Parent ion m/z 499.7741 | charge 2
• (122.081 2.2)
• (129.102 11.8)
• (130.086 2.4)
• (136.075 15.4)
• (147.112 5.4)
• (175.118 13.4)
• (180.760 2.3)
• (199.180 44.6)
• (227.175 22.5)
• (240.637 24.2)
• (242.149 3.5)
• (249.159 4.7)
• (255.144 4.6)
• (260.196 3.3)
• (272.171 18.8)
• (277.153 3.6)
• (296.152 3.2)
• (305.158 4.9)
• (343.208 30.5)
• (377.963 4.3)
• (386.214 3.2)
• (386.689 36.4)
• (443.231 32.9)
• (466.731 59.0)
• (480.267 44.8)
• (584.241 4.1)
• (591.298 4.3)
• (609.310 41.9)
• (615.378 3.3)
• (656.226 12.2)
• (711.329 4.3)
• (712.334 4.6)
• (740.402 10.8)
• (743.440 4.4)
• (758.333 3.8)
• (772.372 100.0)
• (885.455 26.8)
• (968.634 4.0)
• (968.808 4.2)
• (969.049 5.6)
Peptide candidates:
1. ILYEHAPR, near certain
Mods: none
Elemental formula: C46H71N13O12
Error: -0.9 ppm
Intensity explained: 75%
Bonds covered: 7 of 7
Protein match: malate dehydrogenase (SS50377_15717, K7RUK8)
Organism: Spironucleus salmonicida
Fragment annotation: 772.372 is y6, 480.267 is y4, 199.180 is a2, 609.310 is y5, 386.689 is y6(2+), 443.231 is y7(2+), 343.208 is y3, 885.455 is y7, 240.637 is y4(2+), 227.175 is b2, 272.171 is y2, 136.075 is imm Y, 175.118 is y1, 305.158 is y5(2+), 249.159 is internal-LY-CO, 255.144 is y2-NH3, 591.298 is y5-H2O, 277.153 is internal-LY, 296.152 is y5-H2O(2+)

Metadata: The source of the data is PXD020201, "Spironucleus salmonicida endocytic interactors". Sampled organism(s): Spironucleus salmonicida. The study looks at the endocytic system of Giardia lamblia and related metamonads, including clathrin heavy chain (CHC) and light chain across lineages. For Spironucleus salmonicida, HA-tagged CHC interactors were identified by native (non-cross-linked) co-immunoprecipitation, with co-IPs from non-transgenic wild-type parasites as controls. Sample details: extract: native anti-HA co-immunoprecipitation eluate. Protein cleavage by trypsin. These spectra were measured on Orbitrap Fusion Lumos.